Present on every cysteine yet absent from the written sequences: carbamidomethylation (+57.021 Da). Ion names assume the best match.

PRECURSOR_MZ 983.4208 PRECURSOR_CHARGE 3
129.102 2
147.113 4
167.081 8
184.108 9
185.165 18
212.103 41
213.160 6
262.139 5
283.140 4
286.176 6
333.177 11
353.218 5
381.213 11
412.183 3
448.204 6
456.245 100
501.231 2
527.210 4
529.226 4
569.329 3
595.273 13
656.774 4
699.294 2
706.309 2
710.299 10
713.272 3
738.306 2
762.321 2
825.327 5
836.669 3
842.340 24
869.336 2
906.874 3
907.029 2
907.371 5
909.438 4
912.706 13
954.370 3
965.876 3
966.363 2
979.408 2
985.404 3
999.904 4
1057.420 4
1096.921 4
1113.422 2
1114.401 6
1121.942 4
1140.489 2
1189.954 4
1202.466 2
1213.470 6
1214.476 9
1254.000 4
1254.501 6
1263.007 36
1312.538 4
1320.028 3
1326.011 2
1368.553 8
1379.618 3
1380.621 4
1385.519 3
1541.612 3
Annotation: y1 (147.113), y2 (262.139), y3 (333.177), y4 (448.204), y5 (595.273), y6 (710.299), y7 (825.327), y8 (954.370), y9 (1114.401), y10 (1213.470), y12 (1385.519), y14 (1541.612), y16 2+ (906.874), y18 2+ (999.904), y19 2+ (1057.420), y20 2+ (1121.942), y22 2+ (1214.476), y23 2+ (1263.007), y24 2+ (1320.028), y25 2+ (1368.553), y25 3+ (912.706), b2 (213.160), y1-H2O (129.102), y20-NH3 2+ (1113.422), y23-H2O 2+ (1254.000), y23-NH3 2+ (1254.501), a2 (185.165), PGQ internal (283.140), PGQE internal (412.183), PGQED internal (527.210), y16 2+ isotope (907.371)
Call: LVPNPGQEDADRDGVGDVCQ(deam)DDFDADK 99%
Mods: deamidation on Q20
Theoretical neutral mass: 2947.2414 Da
Error: -0.3 ppm
Bonds covered: 20 of 26
Protein: Cartilage oligomeric matrix protein (COMP, P49747)
Protein's organism: Homo sapiens
Precursor neutral mass: 2947.241 Da
Stretches of unproven order: L1-V2, G6-Q7, A10-D11, R12-D13, G14-V15, G16-D17

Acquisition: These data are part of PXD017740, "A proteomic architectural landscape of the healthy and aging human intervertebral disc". The sample was sourced from Homo sapiens. Conditions of this sample: material: intervertebral disc; extract: 4M guanidine hydrochloride extract, tryptic peptides; fraction: high pH reversed-phase fraction 2. The sample was digested using trypsin. These are HCD spectra acquired on Orbitrap Fusion Lumos.